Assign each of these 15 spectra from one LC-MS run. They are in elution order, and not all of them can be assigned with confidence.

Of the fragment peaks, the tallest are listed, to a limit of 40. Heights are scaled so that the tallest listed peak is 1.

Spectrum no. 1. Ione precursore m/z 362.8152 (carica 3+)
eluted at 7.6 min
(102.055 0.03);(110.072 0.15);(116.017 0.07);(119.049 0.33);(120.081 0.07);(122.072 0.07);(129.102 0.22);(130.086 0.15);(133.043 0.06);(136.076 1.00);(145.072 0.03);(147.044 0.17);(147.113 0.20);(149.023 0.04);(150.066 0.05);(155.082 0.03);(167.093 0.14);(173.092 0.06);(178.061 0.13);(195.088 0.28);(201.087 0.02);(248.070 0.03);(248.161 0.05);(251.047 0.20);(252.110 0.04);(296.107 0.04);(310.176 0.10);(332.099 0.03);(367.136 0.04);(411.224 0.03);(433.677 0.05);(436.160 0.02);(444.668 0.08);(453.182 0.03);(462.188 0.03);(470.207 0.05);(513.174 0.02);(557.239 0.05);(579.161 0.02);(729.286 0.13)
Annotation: 147.113 is y(1) | 310.176 is y(2) | 470.207 is y(3) | 557.239 is y(4) | 729.286 is y(6) | 433.677 is y(7)(2+) | 462.188 is y(8)(2+) | 129.102 is y(1)-H2O | 130.086 is y(1)-NH3 | 453.182 is y(3)-NH3 | 167.093 is internal GH-CO | 195.088 is internal GH | 248.070 is internal SC(cam) | 252.110 is internal GHG | 367.136 is internal GHGD | 110.072 is imm. H | 133.043 is imm. C(cam) | 136.076 is imm. Y
Call: YGHGDSC(cam)YK
Reliability: confident
Precursor error: +0.1 ppm

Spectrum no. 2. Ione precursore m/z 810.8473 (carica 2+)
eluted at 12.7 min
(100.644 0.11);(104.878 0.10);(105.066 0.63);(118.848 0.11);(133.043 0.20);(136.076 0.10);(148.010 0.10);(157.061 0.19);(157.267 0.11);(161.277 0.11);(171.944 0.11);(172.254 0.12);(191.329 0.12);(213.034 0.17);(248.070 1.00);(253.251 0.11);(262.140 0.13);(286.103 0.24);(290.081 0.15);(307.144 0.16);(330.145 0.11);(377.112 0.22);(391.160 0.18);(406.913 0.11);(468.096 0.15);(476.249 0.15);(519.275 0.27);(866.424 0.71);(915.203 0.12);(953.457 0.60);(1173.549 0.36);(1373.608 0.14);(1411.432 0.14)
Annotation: 262.140 is y(2) | 519.275 is y(4) | 866.424 is y(7) | 953.457 is y(8) | 1173.549 is y(10) | 248.070 is b(2) | 377.112 is b(3) | 290.081 is internal C(cam)E | 476.249 is internal PSYK | 133.043 is imm. C(cam) | 136.076 is imm. Y
Call: SC(cam)EAGYSPSYKEDK
Reliability: confident
Precursor error: +1.7 ppm

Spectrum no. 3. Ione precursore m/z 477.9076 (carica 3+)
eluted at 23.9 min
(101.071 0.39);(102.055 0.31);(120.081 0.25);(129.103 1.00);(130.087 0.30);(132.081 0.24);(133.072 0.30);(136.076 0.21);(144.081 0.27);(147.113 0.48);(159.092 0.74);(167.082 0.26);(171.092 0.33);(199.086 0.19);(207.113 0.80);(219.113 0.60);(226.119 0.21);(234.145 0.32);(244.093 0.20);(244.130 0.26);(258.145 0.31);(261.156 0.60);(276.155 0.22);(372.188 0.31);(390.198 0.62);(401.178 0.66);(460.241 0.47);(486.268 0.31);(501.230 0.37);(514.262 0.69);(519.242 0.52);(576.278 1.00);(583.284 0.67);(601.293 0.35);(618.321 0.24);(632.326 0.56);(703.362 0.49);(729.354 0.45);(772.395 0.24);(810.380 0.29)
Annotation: 147.113 is y(1) | 276.155 is y(2) | 390.198 is y(3) | 519.242 is y(4) | 632.326 is y(5) | 703.362 is y(6) | 401.178 is b(3) | 514.262 is b(4) | 601.293 is b(5) | 729.354 is b(6) | 129.103 is y(1)-H2O | 130.087 is y(1)-NH3 | 258.145 is y(2)-H2O | 372.188 is y(3)-H2O | 501.230 is y(4)-H2O | 583.284 is b(5)-H2O | 486.268 is a(4) | 244.093 is internal EN | 101.071 is imm. Q | 102.055 is imm. E
Call: DRELSQALENEK
Reliability: confident
Precursor error: +0.6 ppm

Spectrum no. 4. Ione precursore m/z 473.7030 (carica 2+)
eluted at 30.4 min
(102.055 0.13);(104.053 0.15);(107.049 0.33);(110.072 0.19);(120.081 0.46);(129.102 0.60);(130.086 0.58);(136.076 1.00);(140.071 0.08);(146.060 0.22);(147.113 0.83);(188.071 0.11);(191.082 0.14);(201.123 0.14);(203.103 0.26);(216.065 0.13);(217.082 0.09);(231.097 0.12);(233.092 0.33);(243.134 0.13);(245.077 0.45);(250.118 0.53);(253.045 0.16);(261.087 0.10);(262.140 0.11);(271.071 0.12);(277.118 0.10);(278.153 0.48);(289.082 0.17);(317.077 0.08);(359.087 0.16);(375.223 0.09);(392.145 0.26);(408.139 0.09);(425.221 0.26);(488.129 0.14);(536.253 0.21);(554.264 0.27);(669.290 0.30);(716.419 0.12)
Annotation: 147.113 is y(1) | 278.153 is y(2) | 425.221 is y(3) | 554.264 is y(4) | 669.290 is y(5) | 129.102 is y(1)-H2O | 130.086 is y(1)-NH3 | 536.253 is y(4)-H2O | 261.087 is b(2)-NH3 | 250.118 is a(2) | 217.082 is internal DE-CO | 245.077 is internal DE | 277.118 is internal EF | 392.145 is internal DEF | 408.139 is internal YDE | 102.055 is imm. E | 104.053 is imm. M | 120.081 is imm. F | 136.076 is imm. Y
Call: NYDEFMK
Reliability: confident
Precursor error: +1.3 ppm

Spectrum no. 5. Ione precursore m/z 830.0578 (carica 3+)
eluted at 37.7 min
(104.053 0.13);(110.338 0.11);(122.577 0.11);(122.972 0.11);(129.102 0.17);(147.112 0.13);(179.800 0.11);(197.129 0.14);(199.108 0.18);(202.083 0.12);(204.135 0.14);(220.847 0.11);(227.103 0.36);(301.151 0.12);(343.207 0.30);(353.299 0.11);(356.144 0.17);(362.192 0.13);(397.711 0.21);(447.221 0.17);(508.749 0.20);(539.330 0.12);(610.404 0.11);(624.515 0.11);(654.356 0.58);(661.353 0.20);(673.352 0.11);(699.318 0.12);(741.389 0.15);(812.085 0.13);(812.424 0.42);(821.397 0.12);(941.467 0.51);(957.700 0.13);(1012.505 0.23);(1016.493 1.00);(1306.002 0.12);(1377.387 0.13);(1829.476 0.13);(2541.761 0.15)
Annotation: 147.112 is y(1) | 204.135 is y(2) | 447.221 is y(4) | 661.353 is y(6) | 1016.493 is y(9) | 508.749 is y(9)(2+) | 343.207 is b(3) | 539.330 is b(5) | 654.356 is b(6) | 741.389 is b(7) | 812.424 is b(8) | 941.467 is b(9) | 1012.505 is b(10) | 129.102 is y(1)-H2O | 301.151 is y(3)-NH3 | 362.192 is b(7)-H2O(2+) | 397.711 is b(8)-H2O(2+) | 197.129 is internal VP | 199.108 is internal PE-CO | 202.083 is internal SGG | 227.103 is internal PE | 356.144 is internal PEE | 699.318 is internal PEETLE | 104.053 is imm. M
Call: RSVPVDSAEAQSGGMPEETLENGK
Reliability: confident
Precursor error: -1.3 ppm

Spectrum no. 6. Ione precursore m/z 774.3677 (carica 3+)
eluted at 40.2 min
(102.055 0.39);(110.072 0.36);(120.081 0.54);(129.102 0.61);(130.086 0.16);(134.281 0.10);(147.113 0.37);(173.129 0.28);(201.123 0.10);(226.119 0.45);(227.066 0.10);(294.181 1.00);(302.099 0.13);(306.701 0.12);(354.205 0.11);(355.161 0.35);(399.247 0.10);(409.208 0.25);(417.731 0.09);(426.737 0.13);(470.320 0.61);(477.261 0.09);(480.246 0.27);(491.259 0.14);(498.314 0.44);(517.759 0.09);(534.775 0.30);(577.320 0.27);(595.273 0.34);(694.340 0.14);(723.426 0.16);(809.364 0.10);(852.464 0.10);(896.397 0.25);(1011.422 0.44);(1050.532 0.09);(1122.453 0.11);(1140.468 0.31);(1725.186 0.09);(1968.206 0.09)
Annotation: 147.113 is y(1) | 294.181 is y(2) | 409.208 is y(3) | 480.246 is y(4) | 595.273 is y(5) | 694.340 is y(6) | 809.364 is y(7) | 896.397 is y(8) | 1011.422 is y(9) | 1140.468 is y(10) | 399.247 is b(3) | 498.314 is b(4) | 723.426 is b(6) | 852.464 is b(7) | 426.737 is b(7)(2+) | 491.259 is b(8)(2+) | 534.775 is b(9)(2+) | 129.102 is y(1)-H2O | 130.086 is y(1)-NH3 | 1122.453 is y(10)-H2O | 417.731 is b(7)-H2O(2+) | 1050.532 is b(9)-H2O | 470.320 is a(4) | 173.129 is internal SL-CO | 201.123 is internal SL | 226.119 is internal PQ | 302.099 is internal DAD | 355.161 is internal PQE | 102.055 is imm. E | 120.081 is imm. F
Call: KRNVPQEESLEDSDVDADFK
Reliability: confident
Precursor error: -0.3 ppm

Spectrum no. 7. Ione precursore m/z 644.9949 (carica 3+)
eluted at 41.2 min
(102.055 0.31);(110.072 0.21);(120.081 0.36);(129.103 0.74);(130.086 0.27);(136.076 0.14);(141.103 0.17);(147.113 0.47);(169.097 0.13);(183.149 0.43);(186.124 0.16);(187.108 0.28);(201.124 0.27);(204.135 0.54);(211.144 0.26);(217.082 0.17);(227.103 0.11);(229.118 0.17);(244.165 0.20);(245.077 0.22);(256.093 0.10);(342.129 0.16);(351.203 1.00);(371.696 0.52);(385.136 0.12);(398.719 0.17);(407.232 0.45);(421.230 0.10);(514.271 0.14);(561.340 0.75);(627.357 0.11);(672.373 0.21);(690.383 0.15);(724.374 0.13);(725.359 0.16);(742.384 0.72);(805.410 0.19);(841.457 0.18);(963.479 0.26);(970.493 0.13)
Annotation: 147.113 is y(1) | 204.135 is y(2) | 351.203 is y(3) | 561.340 is y(5) | 690.383 is y(6) | 805.410 is y(7) | 963.479 is y(9) | 514.271 is b(4) | 627.357 is b(5) | 742.384 is b(6) | 371.696 is b(6)(2+) | 841.457 is b(7) | 421.230 is b(7)(2+) | 970.493 is b(8) | 129.103 is y(1)-H2O | 130.086 is y(1)-NH3 | 186.124 is y(2)-H2O | 187.108 is y(2)-NH3 | 672.373 is y(6)-H2O | 724.374 is b(6)-H2O | 725.359 is b(6)-NH3 | 183.149 is internal PI-CO | 201.124 is internal DL-CO | 211.144 is internal PI | 217.082 is internal TD | 227.103 is internal EP | 229.118 is internal DL | 245.077 is internal DE | 342.129 is internal DEP | 102.055 is imm. E | 120.081 is imm. F
Call: NKRDLDVEGTDEPIFGK
Reliability: confident
Precursor error: +2.1 ppm

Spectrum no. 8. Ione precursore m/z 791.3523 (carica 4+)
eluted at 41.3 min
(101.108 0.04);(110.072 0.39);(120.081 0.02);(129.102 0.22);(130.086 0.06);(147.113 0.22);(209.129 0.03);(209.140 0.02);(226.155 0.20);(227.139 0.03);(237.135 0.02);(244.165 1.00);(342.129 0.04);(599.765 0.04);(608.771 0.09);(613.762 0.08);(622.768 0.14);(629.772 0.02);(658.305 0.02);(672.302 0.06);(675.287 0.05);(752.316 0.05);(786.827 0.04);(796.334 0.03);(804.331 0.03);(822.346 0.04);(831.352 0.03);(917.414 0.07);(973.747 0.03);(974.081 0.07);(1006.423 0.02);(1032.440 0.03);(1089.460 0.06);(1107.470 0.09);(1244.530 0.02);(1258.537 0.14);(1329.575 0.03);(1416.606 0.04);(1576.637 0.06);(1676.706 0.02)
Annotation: 147.113 is y(1) | 244.165 is y(2) | 1006.423 is b(9) | 1107.470 is b(10) | 1244.530 is b(11) | 622.768 is b(11)(2+) | 672.302 is b(12)(2+) | 752.316 is b(13)(2+) | 831.352 is b(15)(2+) | 973.747 is b(26)(3+) | 129.102 is y(1)-H2O | 130.086 is y(1)-NH3 | 226.155 is y(2)-H2O | 227.139 is y(2)-NH3 | 1089.460 is b(10)-H2O | 613.762 is b(11)-H2O(2+) | 786.827 is b(14)-H2O(2+) | 822.346 is b(15)-H2O(2+) | 209.140 is internal HV-CO | 237.135 is internal HV | 342.129 is internal PED | 101.108 is imm. K | 110.072 is imm. H | 120.081 is imm. F | 974.081 is b(26)(3+) 13C
Call: ENGGDRETFTHVC(cam)SAPEDIEC(cam)RAATDPK
Reliability: probable
Precursor error: +0.7 ppm

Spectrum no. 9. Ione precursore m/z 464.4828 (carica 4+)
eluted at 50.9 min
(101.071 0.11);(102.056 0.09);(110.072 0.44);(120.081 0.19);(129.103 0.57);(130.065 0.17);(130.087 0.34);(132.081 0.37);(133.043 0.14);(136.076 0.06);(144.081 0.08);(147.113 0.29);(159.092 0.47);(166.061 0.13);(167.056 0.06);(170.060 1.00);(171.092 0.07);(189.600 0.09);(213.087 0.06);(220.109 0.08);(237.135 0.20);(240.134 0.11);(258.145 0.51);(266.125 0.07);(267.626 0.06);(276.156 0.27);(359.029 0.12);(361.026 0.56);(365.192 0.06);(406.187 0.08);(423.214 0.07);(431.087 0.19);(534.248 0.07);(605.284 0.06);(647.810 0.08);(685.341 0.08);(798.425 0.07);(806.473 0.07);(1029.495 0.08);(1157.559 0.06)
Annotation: 147.113 is y(1) | 276.156 is y(2) | 423.214 is b(3) | 129.103 is y(1)-H2O | 130.087 is y(1)-NH3 | 258.145 is y(2)-H2O | 534.248 is b(4)-NH3 | 267.626 is b(4)-NH3(2+) | 605.284 is b(5)-NH3 | 365.192 is internal VHQ | 101.071 is imm. Q | 102.056 is imm. E | 110.072 is imm. H | 133.043 is imm. C(cam) | 159.092 is imm. W
Call: WVHQAC(cam)LQRWVDEK
Reliability: possible

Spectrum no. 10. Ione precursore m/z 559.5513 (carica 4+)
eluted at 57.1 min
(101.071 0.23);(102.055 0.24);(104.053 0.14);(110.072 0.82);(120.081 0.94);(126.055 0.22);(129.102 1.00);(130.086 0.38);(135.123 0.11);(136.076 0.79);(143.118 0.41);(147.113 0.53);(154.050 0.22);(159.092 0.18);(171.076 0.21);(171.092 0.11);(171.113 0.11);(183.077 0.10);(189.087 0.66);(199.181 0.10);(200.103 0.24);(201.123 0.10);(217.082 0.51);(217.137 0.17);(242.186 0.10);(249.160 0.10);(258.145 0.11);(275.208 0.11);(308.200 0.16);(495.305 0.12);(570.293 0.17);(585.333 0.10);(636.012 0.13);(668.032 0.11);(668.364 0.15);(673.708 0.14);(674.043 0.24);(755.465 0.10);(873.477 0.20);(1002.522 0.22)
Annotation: 147.113 is y(1) | 308.200 is y(5)(2+) | 873.477 is y(7) | 1002.522 is y(8) | 570.293 is y(9)(2+) | 636.012 is y(15)(3+) | 673.708 is y(16)(3+) | 217.082 is b(2) | 129.102 is y(1)-H2O | 130.086 is y(1)-NH3 | 258.145 is y(2)-NH3 | 189.087 is a(2) | 101.071 is imm. Q | 102.055 is imm. E | 110.072 is imm. H | 674.043 is y(16)(3+) 13C
Call: SELLRQLQQHEEELRAQK
Reliability: probable
Precursor error: -0.3 ppm

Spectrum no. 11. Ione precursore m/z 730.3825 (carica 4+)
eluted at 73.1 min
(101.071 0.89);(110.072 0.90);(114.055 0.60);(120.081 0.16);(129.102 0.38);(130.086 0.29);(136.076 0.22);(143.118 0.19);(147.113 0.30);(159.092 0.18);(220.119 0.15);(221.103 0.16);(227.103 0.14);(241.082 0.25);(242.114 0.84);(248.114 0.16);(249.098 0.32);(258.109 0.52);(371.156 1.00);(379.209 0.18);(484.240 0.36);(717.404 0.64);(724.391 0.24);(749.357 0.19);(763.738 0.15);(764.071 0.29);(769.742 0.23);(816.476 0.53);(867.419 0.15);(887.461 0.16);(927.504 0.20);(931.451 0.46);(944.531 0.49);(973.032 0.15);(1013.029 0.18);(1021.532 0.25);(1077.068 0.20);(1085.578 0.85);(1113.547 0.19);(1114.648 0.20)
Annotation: 147.113 is y(1) | 717.404 is y(5) | 816.476 is y(6) | 944.531 is y(7) | 1085.578 is y(19)(2+) | 769.742 is y(20)(3+) | 114.055 is b(1) | 242.114 is b(2) | 371.156 is b(3) | 484.240 is b(4) | 749.357 is b(6) | 867.419 is b(15)(2+) | 931.451 is b(17)(2+) | 129.102 is y(1)-H2O | 130.086 is y(1)-NH3 | 927.504 is y(7)-NH3 | 1077.068 is y(19)-NH3(2+) | 227.103 is internal PE | 258.109 is internal QE | 379.209 is internal LQH | 101.071 is imm. Q | 110.072 is imm. H | 120.081 is imm. F | 159.092 is imm. W
Call: (ac)-AQELQHPEFARAGQQAGLQVWRVEK
Reliability: confident
Precursor error: +2.1 ppm

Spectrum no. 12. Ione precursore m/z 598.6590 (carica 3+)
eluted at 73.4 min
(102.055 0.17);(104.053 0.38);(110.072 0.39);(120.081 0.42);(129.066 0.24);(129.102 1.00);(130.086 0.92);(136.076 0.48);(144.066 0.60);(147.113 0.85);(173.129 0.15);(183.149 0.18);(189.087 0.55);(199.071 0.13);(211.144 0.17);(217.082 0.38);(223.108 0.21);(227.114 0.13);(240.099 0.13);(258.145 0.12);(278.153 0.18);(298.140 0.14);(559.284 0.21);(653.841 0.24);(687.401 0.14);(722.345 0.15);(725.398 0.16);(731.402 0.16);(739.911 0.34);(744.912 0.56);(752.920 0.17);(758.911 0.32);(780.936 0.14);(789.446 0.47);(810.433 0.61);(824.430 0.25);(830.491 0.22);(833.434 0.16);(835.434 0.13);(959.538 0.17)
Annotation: 147.113 is y(1) | 278.153 is y(2) | 830.491 is y(7) | 959.538 is y(8) | 739.911 is y(12)(2+) | 789.446 is y(13)(2+) | 217.082 is b(2) | 559.284 is b(5) | 722.345 is b(6) | 835.434 is b(7) | 653.841 is b(11)(2+) | 758.911 is b(13)(2+) | 824.430 is b(14)(2+) | 129.102 is y(1)-H2O | 130.086 is y(1)-NH3 | 731.402 is y(12)-NH3(2+) | 780.936 is y(13)-NH3(2+) | 199.071 is b(2)-H2O | 298.140 is b(3)-H2O | 189.087 is a(2) | 183.149 is internal PL-CO | 211.144 is internal PL | 102.055 is imm. E | 104.053 is imm. M | 136.076 is imm. Y
Call: DTVSRYLESVRPLMK
Reliability: confident
Precursor error: +2.6 ppm

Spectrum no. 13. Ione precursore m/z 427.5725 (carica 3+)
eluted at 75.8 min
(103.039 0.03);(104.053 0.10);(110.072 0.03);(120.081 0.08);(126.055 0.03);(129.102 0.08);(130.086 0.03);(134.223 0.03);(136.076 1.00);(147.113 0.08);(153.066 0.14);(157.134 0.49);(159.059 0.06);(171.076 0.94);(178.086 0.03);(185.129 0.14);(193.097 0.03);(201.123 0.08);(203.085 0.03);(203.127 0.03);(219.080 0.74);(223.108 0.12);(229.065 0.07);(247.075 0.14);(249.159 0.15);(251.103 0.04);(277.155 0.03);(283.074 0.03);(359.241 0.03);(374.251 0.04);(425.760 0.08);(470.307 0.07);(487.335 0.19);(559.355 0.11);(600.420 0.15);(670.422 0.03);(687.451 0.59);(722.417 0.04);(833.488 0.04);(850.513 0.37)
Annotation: 147.113 is y(1) | 374.251 is y(3) | 487.335 is y(4) | 600.420 is y(5) | 687.451 is y(6) | 850.513 is y(7) | 425.760 is y(7)(2+) | 247.075 is b(2) | 129.102 is y(1)-H2O | 130.086 is y(1)-NH3 | 201.123 is y(2)-NH3 | 470.307 is y(4)-NH3 | 670.422 is y(6)-NH3 | 833.488 is y(7)-NH3 | 229.065 is b(2)-H2O | 219.080 is a(2) | 157.134 is internal AL-CO | 185.129 is internal AL | 203.085 is internal MA | 223.108 is internal YS-CO | 249.159 is internal LY-CO | 251.103 is internal YS | 277.155 is internal LY | 104.053 is imm. M | 136.076 is imm. Y
Call: DMALYSLLRAK
Reliability: confident
Precursor error: -0.1 ppm

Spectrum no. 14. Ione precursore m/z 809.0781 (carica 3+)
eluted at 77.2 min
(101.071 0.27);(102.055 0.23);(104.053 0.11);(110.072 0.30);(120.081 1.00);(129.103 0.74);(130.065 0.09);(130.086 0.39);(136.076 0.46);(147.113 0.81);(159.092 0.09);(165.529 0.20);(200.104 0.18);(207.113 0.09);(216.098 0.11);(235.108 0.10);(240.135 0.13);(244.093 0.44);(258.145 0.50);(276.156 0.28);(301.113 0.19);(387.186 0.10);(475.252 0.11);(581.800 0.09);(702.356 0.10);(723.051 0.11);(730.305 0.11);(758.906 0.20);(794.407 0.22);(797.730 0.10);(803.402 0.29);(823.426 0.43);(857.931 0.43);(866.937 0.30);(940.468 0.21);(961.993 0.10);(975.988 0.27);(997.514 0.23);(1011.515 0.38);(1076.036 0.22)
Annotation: 147.113 is y(1) | 276.156 is y(2) | 475.252 is y(4) | 723.051 is y(19)(3+) | 702.356 is b(12)(2+) | 758.906 is b(13)(2+) | 823.426 is b(14)(2+) | 866.937 is b(15)(2+) | 940.468 is b(16)(2+) | 975.988 is b(17)(2+) | 1011.515 is b(18)(2+) | 129.103 is y(1)-H2O | 130.086 is y(1)-NH3 | 258.145 is y(2)-H2O | 387.186 is y(3)-NH3 | 997.514 is y(18)-NH3(2+) | 857.931 is b(15)-H2O(2+) | 102.055 is a(1) | 803.402 is parent-NH3(3+) | 200.104 is internal AQ | 207.113 is internal SF-CO | 235.108 is internal SF | 101.071 is imm. Q | 120.081 is imm. F
Call: EERELLRSTTSTIESFAAQEK
Reliability: probable
Precursor error: -0.3 ppm

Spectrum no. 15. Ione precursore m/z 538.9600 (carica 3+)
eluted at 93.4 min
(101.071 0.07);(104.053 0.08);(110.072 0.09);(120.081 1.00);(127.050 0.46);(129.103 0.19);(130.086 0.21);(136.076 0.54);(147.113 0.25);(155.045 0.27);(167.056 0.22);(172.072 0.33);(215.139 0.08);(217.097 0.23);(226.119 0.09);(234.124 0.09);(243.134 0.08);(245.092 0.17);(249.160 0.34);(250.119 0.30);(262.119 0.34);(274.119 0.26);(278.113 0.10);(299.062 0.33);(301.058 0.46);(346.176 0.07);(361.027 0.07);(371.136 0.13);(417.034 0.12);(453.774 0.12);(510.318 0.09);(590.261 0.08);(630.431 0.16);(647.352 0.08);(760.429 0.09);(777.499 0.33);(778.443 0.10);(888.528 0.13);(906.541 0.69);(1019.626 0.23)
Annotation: 147.113 is y(1) | 630.431 is y(5) | 777.499 is y(6) | 906.541 is y(7) | 453.774 is y(7)(2+) | 1019.626 is y(8) | 510.318 is y(8)(2+) | 172.072 is b(2) | 129.103 is y(1)-H2O | 130.086 is y(1)-NH3 | 888.528 is y(7)-H2O | 155.045 is b(2)-NH3 | 215.139 is internal IE-CO | 234.124 is internal NF-CO | 243.134 is internal IE | 250.119 is internal NY-CO | 262.119 is internal NF | 278.113 is internal NY | 120.081 is imm. F | 136.076 is imm. Y
Call: GNFNYIEFTRILK
Reliability: confident
Precursor error: +1.0 ppm

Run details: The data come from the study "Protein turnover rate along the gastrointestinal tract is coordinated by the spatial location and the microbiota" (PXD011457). Species of origin: Mus musculus. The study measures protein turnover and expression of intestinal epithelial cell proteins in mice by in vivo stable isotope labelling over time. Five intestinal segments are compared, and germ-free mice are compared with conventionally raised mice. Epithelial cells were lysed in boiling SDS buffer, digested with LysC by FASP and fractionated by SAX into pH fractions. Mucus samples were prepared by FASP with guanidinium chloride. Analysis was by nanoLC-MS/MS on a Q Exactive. Experimental condition: fraction: SAX fraction pH 3. The spectra were recorded with HCD fragmentation.